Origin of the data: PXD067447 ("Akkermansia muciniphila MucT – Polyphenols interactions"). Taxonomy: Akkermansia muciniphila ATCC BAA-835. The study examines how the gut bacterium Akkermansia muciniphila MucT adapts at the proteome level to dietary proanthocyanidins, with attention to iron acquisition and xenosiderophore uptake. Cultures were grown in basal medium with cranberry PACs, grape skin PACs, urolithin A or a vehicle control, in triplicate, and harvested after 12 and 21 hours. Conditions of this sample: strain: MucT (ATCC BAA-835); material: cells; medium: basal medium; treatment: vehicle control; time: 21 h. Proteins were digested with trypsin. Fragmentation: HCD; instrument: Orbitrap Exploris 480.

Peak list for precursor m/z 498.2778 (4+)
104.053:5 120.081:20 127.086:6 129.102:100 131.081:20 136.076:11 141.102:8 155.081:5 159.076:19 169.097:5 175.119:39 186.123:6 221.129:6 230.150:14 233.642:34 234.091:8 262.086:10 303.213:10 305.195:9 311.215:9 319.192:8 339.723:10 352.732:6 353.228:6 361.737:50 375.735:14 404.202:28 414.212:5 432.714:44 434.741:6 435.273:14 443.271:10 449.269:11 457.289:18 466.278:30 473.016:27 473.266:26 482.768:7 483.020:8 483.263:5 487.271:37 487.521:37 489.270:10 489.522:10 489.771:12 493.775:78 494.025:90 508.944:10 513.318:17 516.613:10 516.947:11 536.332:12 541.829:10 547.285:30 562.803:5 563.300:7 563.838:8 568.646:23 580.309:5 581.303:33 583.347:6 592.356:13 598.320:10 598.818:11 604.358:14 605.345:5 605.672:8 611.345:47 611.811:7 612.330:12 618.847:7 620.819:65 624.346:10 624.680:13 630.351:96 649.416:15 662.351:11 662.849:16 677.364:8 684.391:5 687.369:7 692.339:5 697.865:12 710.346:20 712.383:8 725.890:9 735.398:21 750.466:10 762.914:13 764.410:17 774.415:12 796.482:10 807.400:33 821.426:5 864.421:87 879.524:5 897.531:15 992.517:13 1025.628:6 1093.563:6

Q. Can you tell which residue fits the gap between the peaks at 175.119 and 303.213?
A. The spacing comes out at 128.094. That corresponds to lysine (K), residue mass 128.095.

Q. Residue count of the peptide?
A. Residues: 17.

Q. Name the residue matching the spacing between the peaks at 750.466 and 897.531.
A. The distance between the peaks is 147.065, which fits the residue mass of phenylalanine (F), 147.068.

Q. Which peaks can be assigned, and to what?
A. 120.081 (imm(F)); 127.086 (int GP-CO); 131.081 (a2); 136.076 (imm(Y)); 155.081 (int GP); 159.076 (b2); 175.119 (y1); 186.123 (int GK); 230.150 (int TK); 233.642 (y3²⁺); 303.213 (y2); 319.192 (b6²⁺); 375.735 (b7²⁺); 404.202 (y6²⁺); 414.212 (y10³⁺); 432.714 (y7²⁺); 443.271 (b4); 449.269 (b8²⁺); 466.278 (y3); 473.016 (y16⁴⁺); 473.266 (y16⁴⁺+i); 493.775 (precursor-H2O⁴⁺); 494.025 (precursor-NH3⁴⁺); 508.944 (b14³⁺); 516.613 (y13³⁺); 516.947 (y13³⁺+i); 547.285 (y9²⁺); 563.300 (b15³⁺); 563.838 (b10²⁺); 568.646 (y14³⁺); 581.303 (y4); 583.347 (b11-H2O²⁺); 592.356 (b11²⁺); 611.345 (y15³⁺); 611.811 (y10-H2O²⁺); 620.819 (y10²⁺); 630.351 (y16³⁺); 677.364 (y11²⁺); 692.339 (y5-H2O); 710.346 (y5); 725.890 (y12²⁺); 750.466 (b7); 762.914 (b14²⁺); 774.415 (y13²⁺); 807.400 (y6); 864.421 (y7); 879.524 (b8-H2O); 897.531 (b8); 992.517 (y8); 1093.563 (y9)

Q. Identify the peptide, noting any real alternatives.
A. TGKRPPIFTKGPEDYKR - very high, 99%